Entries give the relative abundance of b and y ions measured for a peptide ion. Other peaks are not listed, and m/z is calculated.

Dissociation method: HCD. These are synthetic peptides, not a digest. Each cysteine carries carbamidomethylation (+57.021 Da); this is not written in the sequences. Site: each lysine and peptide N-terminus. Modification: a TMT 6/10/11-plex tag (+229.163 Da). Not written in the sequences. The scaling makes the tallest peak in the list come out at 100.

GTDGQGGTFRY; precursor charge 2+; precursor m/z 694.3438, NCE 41
182.081	5	y1
287.192	18	b1
322.164	2	y5^2+
338.182	9	y2
388.239	12	b2
443.214	3	y8^2+
485.251	11	y3
503.266	100	b3
560.288	28	b4
586.298	3	y4
603.807	11	b10^2+
643.320	5	y5
688.346	31	b5
700.341	11	y6
745.368	19	b6
802.389	34	b7
828.400	3	y7
885.421	88	y8
903.437	19	b8
1000.448	6	y9
1101.496	3	y10

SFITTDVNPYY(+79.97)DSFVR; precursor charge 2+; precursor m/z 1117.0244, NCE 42
175.119	61	y1
274.187	10	y2
317.202	91	b1
421.256	10	y3
464.271	82	b2
508.288	100	y4
577.355	43	b3
623.315	9	y5
678.402	20	b4
779.450	5	b5
866.344	3	y6
894.477	65	b6
993.545	10	b7
1107.588	15	b8
1126.460	14	y8
1240.503	4	y9
1339.572	7	y10
1454.599	2	y11

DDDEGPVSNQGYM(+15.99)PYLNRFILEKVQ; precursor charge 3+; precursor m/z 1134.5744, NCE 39
147.076	3	y1
345.197	28	b1
460.224	45	b2
575.251	100	b3
603.403	21	y3
688.417	3	y9^2+
704.294	39	b4
732.445	10	y4
744.959	3	y10^2+
761.315	47	b5
845.529	14	y5
858.368	13	b6
875.017	11	y12^2+
957.436	30	b7
958.613	5	y6
1044.468	10	b8
1105.682	9	y7
1158.511	12	b9
1286.570	6	b10
1343.591	7	b11
1506.655	4	b12
1749.026	4	y12

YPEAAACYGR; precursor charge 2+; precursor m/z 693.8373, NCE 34
175.119	13	y1
232.140	3	y2
393.234	100	b1
395.204	4	y3
490.286	1	b2
497.724	5	y9^2+
555.234	3	y4
619.329	12	b3
626.271	4	y5
690.366	10	b4
697.309	6	y6
761.403	10	b5
768.346	19	y7
832.440	13	b6
897.388	4	y8
992.471	8	b7
994.441	91	y9
1155.534	2	b8
1212.556	4	b9

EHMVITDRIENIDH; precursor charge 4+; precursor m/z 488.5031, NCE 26
156.077	73	y1
248.639	29	b2^2+
271.104	15	y2
314.160	46	b3^2+
359.213	8	b1
363.694	35	b4^2+
409.211	4	y10^3+
420.236	6	b5^2+
448.733	6	y7^2+
485.914	6	y12^3+
496.272	90	b2
506.246	8	y8^2+
523.275	4	b11^3+
556.770	56	y9^2+
599.312	12	b13^3+
613.312	100	y10^2+
627.312	31	b3
662.846	50	y11^2+
726.381	10	b4
727.387	6	b10^2+
728.367	12	y12^2+
784.409	8	b11^2+

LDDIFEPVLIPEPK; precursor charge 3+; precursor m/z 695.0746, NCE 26
237.168	2	y2^2+
350.216	33	y4^2+
376.276	1	y1
406.758	5	y5^2+
473.328	36	y2
561.360	1	y8^2+
573.308	1	b3
602.371	2	y3
686.392	5	b4
699.424	100	y4
812.508	6	y5
833.461	6	b5
925.592	3	y6
962.503	43	b6
1158.624	18	b8
1271.708	14	b9
1384.792	12	b10